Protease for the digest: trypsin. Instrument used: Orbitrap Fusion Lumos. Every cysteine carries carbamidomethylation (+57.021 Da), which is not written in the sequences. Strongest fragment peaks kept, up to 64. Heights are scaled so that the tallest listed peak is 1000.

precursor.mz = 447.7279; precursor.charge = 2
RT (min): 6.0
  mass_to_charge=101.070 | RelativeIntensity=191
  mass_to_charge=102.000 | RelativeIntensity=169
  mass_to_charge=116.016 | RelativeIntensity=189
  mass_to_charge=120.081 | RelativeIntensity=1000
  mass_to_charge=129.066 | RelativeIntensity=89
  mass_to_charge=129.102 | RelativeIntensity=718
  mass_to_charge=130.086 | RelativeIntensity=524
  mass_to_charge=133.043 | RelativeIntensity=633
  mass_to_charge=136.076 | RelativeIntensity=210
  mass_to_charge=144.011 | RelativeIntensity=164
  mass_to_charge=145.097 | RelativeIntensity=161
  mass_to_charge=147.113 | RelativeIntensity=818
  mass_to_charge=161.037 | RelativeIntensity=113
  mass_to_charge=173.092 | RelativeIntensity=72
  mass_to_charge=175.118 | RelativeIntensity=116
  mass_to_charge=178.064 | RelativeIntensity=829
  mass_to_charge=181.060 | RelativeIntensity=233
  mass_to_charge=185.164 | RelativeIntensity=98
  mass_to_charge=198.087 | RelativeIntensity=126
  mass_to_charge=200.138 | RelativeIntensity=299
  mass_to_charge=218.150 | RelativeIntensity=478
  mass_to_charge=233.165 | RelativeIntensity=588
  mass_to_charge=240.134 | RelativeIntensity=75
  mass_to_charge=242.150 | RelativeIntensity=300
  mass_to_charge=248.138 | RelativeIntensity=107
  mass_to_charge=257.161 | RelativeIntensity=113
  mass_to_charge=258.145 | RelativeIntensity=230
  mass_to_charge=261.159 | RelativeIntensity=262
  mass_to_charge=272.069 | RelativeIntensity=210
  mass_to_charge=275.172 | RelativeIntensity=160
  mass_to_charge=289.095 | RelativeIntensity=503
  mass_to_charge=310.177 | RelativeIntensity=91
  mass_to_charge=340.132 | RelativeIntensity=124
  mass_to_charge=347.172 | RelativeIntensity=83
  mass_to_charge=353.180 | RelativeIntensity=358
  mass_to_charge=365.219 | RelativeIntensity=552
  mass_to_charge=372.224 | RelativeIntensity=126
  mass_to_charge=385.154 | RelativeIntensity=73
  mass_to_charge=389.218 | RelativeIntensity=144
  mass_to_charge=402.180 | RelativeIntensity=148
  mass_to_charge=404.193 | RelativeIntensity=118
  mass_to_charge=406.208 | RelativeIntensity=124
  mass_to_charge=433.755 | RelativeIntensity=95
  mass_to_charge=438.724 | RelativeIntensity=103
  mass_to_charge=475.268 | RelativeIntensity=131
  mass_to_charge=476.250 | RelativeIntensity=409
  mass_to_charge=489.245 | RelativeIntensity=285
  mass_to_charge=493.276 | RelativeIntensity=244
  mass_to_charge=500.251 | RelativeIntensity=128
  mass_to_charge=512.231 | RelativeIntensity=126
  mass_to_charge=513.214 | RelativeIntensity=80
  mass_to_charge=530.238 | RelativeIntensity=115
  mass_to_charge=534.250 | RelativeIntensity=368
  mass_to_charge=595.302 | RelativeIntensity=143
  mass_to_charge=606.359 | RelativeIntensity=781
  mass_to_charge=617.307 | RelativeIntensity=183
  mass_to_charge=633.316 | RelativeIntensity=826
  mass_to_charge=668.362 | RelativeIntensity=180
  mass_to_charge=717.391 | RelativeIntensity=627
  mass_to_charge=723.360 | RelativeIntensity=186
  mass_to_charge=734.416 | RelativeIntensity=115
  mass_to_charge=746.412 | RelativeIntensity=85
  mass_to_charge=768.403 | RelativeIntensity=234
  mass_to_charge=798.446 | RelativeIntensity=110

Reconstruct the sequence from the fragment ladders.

The precursor is at m/z 447.7279, its charge is 2+, and its neutral mass is 893.441 Da.

Reading the y ions from the C-terminus, with water plus a proton (19.018) as the start:
y1 147.113: +128.095 = K
y2 218.150: +71.037 = A
y3 365.219: +147.069 = F
y4 493.276: +128.057 = Q
y5 606.359: +113.083 = L/I
y6 734.416: +128.057 = Q
Going from the last y ion to the whole peptide (MH+): 160.03 = C(+57.02)

b series (read from the N-terminus; start 1.007, a proton):
b2 289.095: +288.088 = a gap consistent with C(+57.02) + Q
b3 402.180: +113.085 = L/I
b4 530.238: +128.058 = Q
Subtracting water and the last b ion from MH+: 346.20 = residues left unassigned

The match is CQLQFAK (calculated mass 893.443 Da). The mass differences alone cannot distinguish L from I.

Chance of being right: 99%
Labelled peaks: 147.113 -> y1 +K; 218.150 -> y2 +A; 365.219 -> y3 +F; 493.276 -> y4 +Q; 606.359 -> y5 +L; 734.416 -> y6 +Q; 289.095 -> b2 +CQ; 402.180 -> b3 +L; 530.238 -> b4 +Q; 129.102 -> y1-H2O; 130.086 -> y1-NH3; 200.138 -> y2-H2O; 475.268 -> y4-H2O; 476.250 -> y4-NH3; 717.391 -> y6-NH3; 272.069 -> b2-NH3; 385.154 -> b3-NH3; 512.231 -> b4-H2O; 513.214 -> b4-NH3; 133.043 -> a1; 438.724 -> p-H2O++; 242.150 -> internal-QL; 347.172 -> internal-QFA; 389.218 -> internal-LQF; 101.070 -> immonium Q; 120.081 -> immonium F